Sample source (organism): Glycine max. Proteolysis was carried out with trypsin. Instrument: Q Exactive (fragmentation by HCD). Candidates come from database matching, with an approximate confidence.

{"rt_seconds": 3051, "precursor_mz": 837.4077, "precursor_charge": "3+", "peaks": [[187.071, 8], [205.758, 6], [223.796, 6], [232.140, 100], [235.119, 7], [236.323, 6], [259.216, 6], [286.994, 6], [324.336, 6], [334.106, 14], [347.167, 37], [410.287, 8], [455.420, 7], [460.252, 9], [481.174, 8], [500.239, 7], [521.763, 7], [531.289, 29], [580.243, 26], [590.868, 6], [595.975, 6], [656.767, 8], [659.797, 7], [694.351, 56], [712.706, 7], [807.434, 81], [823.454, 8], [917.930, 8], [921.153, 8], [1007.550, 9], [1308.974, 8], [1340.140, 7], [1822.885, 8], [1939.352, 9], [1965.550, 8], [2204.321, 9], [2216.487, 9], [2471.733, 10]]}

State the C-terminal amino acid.
R, arginine.

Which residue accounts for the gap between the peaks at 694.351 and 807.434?
The peaks are 113.083 apart, matching leucine or isoleucine (L/I) with residue mass 113.084.

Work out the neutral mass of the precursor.
The m/z less the proton mass (1.00728), all multiplied by 3, is 2509.201 Da.

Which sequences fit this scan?
* N[Deamidated]AM[Oxidation]FVPHYNLNANSIIYALN[Deamidated]GR - high, 98%

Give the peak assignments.
y2 at 232.14 | y7 at 807.43 | y6 at 694.35 | y3 at 347.17 | y5 at 531.29 | b5 at 580.24 | b3 at 334.11 | y9 at 1007.55 | y4 at 460.25 | b2 at 187.07 | b4 at 481.17 | internal PH at 235.12 | b11 2+ at 659.80

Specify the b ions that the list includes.
b2, b3, b4, b5 and b11.

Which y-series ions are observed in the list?
y2, y3, y4, y5, y6, y7 and y9.

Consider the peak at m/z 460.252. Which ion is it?
m/z 460.252 is y4: the last 4 residues (LNGR), charge 1+.